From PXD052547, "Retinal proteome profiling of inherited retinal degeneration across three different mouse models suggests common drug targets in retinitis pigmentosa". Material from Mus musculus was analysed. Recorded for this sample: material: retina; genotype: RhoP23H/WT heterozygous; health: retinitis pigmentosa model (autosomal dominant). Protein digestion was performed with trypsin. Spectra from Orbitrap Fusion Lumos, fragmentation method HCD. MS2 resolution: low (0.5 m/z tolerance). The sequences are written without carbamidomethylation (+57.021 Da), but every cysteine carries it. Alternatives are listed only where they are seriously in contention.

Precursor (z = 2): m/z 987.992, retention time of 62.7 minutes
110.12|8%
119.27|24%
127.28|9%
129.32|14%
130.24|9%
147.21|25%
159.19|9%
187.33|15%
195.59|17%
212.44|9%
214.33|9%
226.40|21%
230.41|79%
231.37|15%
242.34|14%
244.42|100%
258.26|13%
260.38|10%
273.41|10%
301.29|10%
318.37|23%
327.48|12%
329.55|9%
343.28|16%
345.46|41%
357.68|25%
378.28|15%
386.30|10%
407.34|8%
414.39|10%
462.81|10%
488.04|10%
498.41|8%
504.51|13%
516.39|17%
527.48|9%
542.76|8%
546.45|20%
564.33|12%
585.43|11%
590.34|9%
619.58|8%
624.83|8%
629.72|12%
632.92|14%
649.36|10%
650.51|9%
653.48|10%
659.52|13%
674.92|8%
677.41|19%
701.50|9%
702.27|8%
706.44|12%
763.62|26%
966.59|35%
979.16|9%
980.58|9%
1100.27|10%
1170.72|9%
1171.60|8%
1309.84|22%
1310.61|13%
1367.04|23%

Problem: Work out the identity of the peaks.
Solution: 129.32 (y1-18), 147.21 (y1), 159.19 (a2), 187.33 (b2), 226.40 (y2-18), 244.42 (y2), 318.37 (b3), 345.46 (y3), 498.41 (y4-18), 516.39 (y4), 546.45 (b5-18), 564.33 (b5), 629.72 (y5), 659.52 (b6-18), 677.41 (b6), 979.16 (parent-18^2+)

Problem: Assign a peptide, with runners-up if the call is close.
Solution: GEMMDLQHGSLFLK[Carbamyl]TPK
Est. probability: 90%

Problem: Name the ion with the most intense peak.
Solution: For m/z 244.42, the assignment is y2: the last 2 residues (PK), charge 1+.

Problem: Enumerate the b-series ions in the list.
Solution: b2, b3, b5 and b6.